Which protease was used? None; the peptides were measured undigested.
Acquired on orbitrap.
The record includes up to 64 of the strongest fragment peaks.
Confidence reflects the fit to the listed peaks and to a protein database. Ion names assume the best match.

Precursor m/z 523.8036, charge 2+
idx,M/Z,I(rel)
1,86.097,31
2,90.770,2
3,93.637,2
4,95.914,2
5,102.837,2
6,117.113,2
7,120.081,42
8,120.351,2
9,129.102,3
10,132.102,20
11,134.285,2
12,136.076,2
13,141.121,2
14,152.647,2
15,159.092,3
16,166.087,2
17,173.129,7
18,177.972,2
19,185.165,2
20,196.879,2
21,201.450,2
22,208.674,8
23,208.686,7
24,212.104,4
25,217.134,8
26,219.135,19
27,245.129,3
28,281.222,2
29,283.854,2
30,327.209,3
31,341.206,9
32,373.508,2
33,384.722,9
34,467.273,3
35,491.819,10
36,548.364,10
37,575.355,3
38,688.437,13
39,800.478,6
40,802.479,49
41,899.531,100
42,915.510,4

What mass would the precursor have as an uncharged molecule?
Taking the proton mass 1.00728 off the m/z and then multiplying by 2 gives 1045.593 Da.

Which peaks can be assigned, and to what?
[(899.531, "y8"), (802.479, "y7"), (120.081, "imm(F)"), (86.097, "imm(L/I)"), (132.102, "y1"), (219.135, "y2"), (688.437, "y6"), (217.134, "a2"), (212.104, "int. PN"), (915.510, "b8"), (245.129, "b2"), (575.355, "y5")]

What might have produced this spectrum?
#1 FPNLRSISL, 99%